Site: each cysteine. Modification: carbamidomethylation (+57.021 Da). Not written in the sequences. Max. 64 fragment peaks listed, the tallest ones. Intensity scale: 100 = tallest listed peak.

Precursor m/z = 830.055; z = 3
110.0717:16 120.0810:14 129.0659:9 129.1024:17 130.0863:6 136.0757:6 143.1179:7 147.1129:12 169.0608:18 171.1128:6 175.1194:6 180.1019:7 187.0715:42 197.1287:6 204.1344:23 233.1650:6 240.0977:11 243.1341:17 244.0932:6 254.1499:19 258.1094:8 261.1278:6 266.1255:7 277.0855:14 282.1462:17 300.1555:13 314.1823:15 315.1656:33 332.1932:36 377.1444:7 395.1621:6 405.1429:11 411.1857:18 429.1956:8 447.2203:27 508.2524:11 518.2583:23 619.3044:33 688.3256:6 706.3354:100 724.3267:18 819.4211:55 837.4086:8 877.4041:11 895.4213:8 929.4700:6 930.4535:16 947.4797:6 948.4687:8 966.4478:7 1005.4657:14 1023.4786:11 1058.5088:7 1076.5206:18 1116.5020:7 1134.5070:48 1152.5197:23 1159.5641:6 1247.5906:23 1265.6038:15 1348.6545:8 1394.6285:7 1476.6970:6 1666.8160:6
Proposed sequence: EGLESELHQELM[Oxidation]EQLSTADQGK
Confidence in the match: 0.99
Formula: C102H166N28O42S
Theoretical neutral mass: 2487.1435 Da
Share of listed intensity explained: 84%
Matched peaks:
  110.0717 imm(H)
  129.1024 y1-H2O
  130.0863 y1-NH3
  143.1179 internal GL-CO
  147.1129 y1
  169.0608 b2-H2O
  171.1128 internal GL
  187.0715 b2
  204.1344 y2
  240.0977 internal QE-H2O
  243.1341 internal LE
  244.0932 internal DQ
  258.1094 internal QE
  261.1278 internal LM[Oxidation]
  266.1255 internal HQ
  277.0855 internal M[Oxidation]E
  282.1462 b3-H2O
  300.1555 b3
  314.1823 y3-H2O
  315.1656 y3-NH3
  332.1932 y3
  405.1429 internal M[Oxidation]EQ
  411.1857 b4-H2O
  429.1956 b4
  447.2203 y4
  508.2524 internal ELHQ
  518.2583 y5
  619.3044 y6
  688.3256 y7-H2O
  706.3354 y7
  819.4211 y8
  877.4041 b8-H2O
  895.4213 b8
  929.4700 y9-H2O
  930.4535 y9-NH3
  947.4797 y9
  1005.4657 b9-H2O
  1023.4786 b9
  1058.5088 y10-H2O
  1076.5206 y10
  1134.5070 b10-H2O
  1152.5197 b10
  1159.5641 y11-CH4SO
  1247.5906 b11-H2O
  1265.6038 b11
  1394.6285 b12-H2O

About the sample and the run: The study covers Spodoptera frugiperda and Trichoplusia ni. Digested with trypsin. The software merged each recognised isotope cluster into one peak at charge 1.